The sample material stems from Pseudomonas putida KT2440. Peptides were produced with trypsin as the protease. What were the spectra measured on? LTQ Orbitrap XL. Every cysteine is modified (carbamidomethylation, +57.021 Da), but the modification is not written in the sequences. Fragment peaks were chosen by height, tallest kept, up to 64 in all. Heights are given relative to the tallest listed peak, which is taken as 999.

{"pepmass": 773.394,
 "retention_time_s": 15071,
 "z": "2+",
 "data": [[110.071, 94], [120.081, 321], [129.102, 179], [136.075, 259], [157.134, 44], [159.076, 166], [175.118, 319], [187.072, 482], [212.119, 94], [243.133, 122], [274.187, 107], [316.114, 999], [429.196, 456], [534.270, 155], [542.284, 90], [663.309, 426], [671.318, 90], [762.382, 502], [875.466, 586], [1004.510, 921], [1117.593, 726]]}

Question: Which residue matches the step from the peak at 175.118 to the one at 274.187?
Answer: A difference of 99.069 is observed; it matches valine (V), residue mass 99.068.

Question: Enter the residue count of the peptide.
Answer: 13 residues in total.

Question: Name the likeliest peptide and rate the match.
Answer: DAELLELVEMEVR
Est. probability: 0.99

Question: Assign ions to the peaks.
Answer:
| m/z | ion |
|---|---|
| 316.114 | b3 |
| 1004.510 | y8 |
| 1117.593 | y9 |
| 875.466 | y7 |
| 762.382 | y6 |
| 187.072 | b2 |
| 429.196 | b4 |
| 663.309 | y5 |
| 175.118 | y1 |
| 159.076 | a2 |
| 534.270 | y4 |
| 243.133 | int(EL) |
| 274.187 | y2 |
| 542.284 | b5 |
| 671.318 | b6 |